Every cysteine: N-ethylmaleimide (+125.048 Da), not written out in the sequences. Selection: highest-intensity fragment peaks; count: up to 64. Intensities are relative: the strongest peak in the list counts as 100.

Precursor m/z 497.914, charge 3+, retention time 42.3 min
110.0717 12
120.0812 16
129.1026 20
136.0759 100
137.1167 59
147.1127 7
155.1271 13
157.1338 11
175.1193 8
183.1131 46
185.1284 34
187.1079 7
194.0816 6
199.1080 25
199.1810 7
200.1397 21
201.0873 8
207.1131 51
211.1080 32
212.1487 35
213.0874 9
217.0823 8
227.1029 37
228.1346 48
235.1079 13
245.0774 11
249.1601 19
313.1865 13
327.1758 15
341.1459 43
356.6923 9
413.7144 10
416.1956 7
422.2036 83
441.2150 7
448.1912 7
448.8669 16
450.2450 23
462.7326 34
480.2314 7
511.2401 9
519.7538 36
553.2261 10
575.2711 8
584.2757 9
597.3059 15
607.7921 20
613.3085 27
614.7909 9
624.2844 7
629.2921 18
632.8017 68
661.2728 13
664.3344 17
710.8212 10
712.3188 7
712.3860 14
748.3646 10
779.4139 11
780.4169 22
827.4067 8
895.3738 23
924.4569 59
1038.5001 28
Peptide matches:
1. LNPENPDVYHQR[+10.0083] (near certain)
Modified residues: a heavy SILAC label on R12 | Elemental formula: C58[13C]6H96N16[15N]4O21 | Protein: RE66761p (Tom70, Q8MT29) | Protein positions: 363-374 | Neutral mass: 1490.720 Da | Residues whose order the peaks leave open: L1-N2
Matched peaks: 185.1284: y1, 313.1865: y2, 450.2450: y3, 613.3085: y4, 356.6923: y5++, 827.4067: y6, 924.4569: y7, 462.7326: y7++, 1038.5001: y8, 519.7538: y8++, 584.2757: y9++, 632.8017: y10++, 422.2036: y10+++, 228.1346: b2, 511.2401: y8-NH3++, 575.2711: y9-H2O++, 624.2844: y10-NH3++, 211.1080: b2-NH3, 200.1397: a2, 199.1080: internal PE-CO, 213.0874: internal PD, 227.1029: internal PE, 341.1459: internal NPE, 553.2261: internal PENPD, 110.0717: immonium H, 136.0759: immonium Y

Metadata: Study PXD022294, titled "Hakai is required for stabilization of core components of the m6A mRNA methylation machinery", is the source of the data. The sample is from Drosophila melanogaster. Sample details: strain: S2R+; material: cells; silac mix: Hakai knockdown (heavy) vs lacZ control knockdown (light), forward. Peptides were produced with trypsin as the protease. Fragmentation was carried out by HCD, with Q Exactive Plus as the instrument.